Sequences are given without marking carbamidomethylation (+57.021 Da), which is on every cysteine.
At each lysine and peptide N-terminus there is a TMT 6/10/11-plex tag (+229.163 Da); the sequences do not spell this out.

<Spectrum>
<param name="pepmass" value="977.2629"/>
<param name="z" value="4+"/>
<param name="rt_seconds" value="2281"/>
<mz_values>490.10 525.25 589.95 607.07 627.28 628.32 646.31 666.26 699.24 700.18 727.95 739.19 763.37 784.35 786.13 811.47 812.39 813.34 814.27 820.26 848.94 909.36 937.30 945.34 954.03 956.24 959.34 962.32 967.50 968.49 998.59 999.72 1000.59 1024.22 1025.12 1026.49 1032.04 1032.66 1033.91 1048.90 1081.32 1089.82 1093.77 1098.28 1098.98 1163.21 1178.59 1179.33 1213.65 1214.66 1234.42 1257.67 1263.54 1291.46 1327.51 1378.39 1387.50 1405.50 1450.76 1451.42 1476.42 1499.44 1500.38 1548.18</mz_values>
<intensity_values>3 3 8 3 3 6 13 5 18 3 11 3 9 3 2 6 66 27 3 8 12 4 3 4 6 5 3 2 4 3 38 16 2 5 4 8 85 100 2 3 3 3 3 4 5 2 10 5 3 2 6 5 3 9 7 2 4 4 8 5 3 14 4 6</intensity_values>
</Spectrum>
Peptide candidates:
1. AIVDALPPPCESACTVPTDVDKWFHHQK (90%)
Modified residues: only the fixed ones | Calculated monoisotopic mass: 3905.0213 Da | Cleavages seen: 8 of 27 | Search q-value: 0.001 | Observed mass: 3905.022 Da
Labelled peaks: y22³⁺ at 1032.66 | b6 at 812.39 | y12²⁺ at 998.59 | b6 M+1 at 813.34 | b5 at 699.24 | y21²⁺ at 1499.44 | y15²⁺ at 1178.59 | y20²⁺ or y7-H2O at 1450.76 | b4 at 628.32 | y17²⁺ at 1257.67 | b7 at 909.36 | b5 M+1 at 700.18 | b10 at 1263.54

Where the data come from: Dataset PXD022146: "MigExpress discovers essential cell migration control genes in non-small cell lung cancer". This sample is of Homo sapiens origin. Digested with trypsin. Instrument = Orbitrap Fusion Lumos; fragmentation = CID. Fragment masses are of low resolution, good to about 0.5 m/z.